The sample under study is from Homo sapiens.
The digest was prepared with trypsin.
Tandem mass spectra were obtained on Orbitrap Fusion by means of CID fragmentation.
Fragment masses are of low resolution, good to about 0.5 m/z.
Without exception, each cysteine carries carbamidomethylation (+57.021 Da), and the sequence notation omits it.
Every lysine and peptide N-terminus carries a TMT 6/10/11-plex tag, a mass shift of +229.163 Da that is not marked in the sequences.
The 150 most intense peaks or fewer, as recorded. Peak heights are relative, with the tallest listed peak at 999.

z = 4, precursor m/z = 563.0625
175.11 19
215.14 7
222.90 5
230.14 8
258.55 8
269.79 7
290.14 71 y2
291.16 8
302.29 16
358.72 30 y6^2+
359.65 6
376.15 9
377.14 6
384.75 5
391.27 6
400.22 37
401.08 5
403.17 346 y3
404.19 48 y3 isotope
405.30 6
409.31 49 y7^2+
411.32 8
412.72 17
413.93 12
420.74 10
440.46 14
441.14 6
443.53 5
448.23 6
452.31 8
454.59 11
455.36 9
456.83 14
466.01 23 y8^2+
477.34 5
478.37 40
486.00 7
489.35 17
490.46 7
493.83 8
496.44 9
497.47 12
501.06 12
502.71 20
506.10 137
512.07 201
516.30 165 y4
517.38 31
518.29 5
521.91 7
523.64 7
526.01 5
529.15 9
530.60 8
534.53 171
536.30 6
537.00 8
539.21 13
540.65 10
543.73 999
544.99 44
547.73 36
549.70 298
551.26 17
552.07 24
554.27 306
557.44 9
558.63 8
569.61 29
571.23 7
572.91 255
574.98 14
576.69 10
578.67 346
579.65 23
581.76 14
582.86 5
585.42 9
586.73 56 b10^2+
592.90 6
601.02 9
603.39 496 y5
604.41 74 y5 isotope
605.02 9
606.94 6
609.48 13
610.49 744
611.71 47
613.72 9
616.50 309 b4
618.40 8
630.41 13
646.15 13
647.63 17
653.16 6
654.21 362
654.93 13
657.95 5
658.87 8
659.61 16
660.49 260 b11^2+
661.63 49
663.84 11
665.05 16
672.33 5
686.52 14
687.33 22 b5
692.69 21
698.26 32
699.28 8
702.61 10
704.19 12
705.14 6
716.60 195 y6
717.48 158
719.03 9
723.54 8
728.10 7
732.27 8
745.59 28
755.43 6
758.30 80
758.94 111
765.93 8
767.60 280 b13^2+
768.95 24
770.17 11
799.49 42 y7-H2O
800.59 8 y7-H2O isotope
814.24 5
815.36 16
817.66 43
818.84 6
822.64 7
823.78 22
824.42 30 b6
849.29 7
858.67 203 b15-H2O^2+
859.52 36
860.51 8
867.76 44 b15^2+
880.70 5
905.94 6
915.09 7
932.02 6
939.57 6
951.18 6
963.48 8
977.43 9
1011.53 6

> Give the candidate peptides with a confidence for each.
APFAAHGYGAFLTLSILDR
Reliability: confident
Close rivals: none